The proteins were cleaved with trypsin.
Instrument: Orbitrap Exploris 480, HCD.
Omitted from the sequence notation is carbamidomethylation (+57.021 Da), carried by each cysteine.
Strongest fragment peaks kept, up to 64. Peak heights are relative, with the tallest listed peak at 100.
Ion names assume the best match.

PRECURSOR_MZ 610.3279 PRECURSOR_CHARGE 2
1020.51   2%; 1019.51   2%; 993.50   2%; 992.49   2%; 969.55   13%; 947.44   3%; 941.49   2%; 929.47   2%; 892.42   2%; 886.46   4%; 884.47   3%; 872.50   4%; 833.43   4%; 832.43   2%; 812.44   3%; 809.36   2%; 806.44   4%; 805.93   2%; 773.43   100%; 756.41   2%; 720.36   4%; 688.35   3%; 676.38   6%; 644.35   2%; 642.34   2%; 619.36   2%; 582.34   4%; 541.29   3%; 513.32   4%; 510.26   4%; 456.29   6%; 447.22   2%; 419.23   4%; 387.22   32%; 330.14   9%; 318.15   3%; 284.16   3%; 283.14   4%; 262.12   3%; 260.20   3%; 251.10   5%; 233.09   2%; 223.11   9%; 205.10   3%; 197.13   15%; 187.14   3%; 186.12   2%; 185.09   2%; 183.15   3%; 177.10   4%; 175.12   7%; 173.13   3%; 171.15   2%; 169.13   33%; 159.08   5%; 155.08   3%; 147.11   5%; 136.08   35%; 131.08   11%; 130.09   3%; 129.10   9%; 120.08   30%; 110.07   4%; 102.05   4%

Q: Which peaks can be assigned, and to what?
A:
- 175.12: y1 +R
- 456.29: y4 +PAL
- 619.36: y5 +Y
- 676.38: y6 +G
- 773.43: y7 +P
- 387.22: y7 2+
- 872.50: y8 +V
- 969.55: y9 +P
- 251.10: b2 +YS
- 447.22: b4 +PV
- 756.41: y7-NH3
- 233.09: b2-H2O
- 330.14: b3-H2O
- 223.11: a2
- 419.23: a4
- 155.08: int PG
- 169.13: int PV-CO
- 185.09: int SP
- 197.13: int PV
- 284.16: int SPV
- 318.15: int PGY
- 136.08: Y immonium

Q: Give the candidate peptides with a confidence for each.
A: YSPVPGYPALR
Estimated confidence: 0.99

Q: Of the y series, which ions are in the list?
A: y1, y4, y5, y6, y7, y8 and y9.

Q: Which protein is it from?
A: Aminotransferase (BT_2415, Q8A529, Bacteroides thetaiotaomicron), residues 64 to 74; the same sequence is also encoded elsewhere (other genes: 7).

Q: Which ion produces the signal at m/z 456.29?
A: m/z 456.29: y4, the last 4 residues (PALR), charge 1+.